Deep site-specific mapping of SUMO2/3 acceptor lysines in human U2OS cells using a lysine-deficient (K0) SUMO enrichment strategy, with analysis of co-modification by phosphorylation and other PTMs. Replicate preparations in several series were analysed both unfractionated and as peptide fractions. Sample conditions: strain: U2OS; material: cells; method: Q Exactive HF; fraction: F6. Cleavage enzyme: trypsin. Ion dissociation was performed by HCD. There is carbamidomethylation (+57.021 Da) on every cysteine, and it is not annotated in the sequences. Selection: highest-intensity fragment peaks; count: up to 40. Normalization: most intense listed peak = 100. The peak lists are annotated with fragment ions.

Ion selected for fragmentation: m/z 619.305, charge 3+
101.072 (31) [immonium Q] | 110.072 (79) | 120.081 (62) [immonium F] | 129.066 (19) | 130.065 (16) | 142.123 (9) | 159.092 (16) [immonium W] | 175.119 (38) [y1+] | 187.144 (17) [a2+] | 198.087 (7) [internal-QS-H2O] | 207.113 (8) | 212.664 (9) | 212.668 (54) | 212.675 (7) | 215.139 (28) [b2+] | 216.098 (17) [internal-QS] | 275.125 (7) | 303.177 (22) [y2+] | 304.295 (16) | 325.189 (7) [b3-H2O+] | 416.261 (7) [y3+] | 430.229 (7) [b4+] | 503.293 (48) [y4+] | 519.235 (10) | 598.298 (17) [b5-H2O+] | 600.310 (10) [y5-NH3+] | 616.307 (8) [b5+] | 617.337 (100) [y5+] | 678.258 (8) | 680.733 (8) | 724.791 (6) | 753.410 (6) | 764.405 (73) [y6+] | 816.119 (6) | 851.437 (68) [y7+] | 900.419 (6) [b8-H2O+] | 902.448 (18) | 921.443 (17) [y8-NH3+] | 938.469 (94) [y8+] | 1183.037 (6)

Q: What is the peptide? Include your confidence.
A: LTQSWSSQSSFNSLQR
Estimated probability: 99%

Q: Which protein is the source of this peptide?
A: Protein C-ets-1 (ETS1, P14921), residues 264 to 279.

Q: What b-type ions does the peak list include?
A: b2, b4 and b5.

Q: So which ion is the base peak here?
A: Assignment for m/z 617.337: y5+, i.e. the last 5 residues (NSLQR), charge 1+.